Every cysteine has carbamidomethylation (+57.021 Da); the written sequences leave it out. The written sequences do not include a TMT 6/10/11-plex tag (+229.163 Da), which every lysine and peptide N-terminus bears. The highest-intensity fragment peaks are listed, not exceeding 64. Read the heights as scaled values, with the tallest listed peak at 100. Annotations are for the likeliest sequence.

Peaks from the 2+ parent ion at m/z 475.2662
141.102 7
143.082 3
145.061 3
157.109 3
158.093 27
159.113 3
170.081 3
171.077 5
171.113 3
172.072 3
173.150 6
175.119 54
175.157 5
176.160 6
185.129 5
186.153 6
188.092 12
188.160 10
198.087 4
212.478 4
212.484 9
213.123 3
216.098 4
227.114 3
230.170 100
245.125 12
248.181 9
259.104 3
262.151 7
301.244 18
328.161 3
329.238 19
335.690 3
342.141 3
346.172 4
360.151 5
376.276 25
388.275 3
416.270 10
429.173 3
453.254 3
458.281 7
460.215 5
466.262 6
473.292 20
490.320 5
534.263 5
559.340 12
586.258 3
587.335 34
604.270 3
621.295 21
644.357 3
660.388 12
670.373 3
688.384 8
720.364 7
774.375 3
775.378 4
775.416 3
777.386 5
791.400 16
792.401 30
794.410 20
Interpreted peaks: 175.119: y(1) +R, 262.151: y(2) +S, 534.263: y(5) +GNT, 621.295: y(6) +S, 329.238: b(1) +V, 416.270: b(2) +S, 473.292: b(3) +G, 587.335: b(4) +N, 688.384: b(5) +T, 775.416: b(6) +S, 157.109: y(1)-H2O, 158.093: y(1)-NH3, 245.125: y(2)-NH3, 346.172: y(3)-NH3, 460.215: y(4)-NH3, 604.270: y(6)-NH3, 670.373: b(5)-H2O, 301.244: a(1), 388.275: a(2), 559.340: a(4), 660.388: a(5), 466.262: prec-H2O++, 145.061: int(SG), 172.072: int(GN), 198.087: int(NT-H2O), 216.098: int(NT), 259.104: int(SGN), 360.151: int(SGNT), 230.170: intact tag
Sequence: VSGNTSR [99%]
Mods: only the fixed ones; Elemental formula: C35[13C]4H69N12[15N]O14; Mass error: -1.4 ppm; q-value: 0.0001; Protein: Heterogeneous nuclear ribonucleoproteins C1/C2 (Hnrnpc, Q9Z204); Protein positions: 161-167; Organism: Mus musculus; Precursor neutral mass: 948.518 Da; Residues whose order the peaks leave open: none

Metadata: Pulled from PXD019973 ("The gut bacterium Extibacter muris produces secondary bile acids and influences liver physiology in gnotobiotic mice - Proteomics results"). Organism of origin: Mus musculus. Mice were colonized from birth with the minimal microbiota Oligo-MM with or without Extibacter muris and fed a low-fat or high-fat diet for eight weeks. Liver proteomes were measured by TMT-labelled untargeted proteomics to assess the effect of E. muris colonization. Sample conditions: material: liver. Proteolytic enzyme: trypsin. Recorded on Q Exactive HF.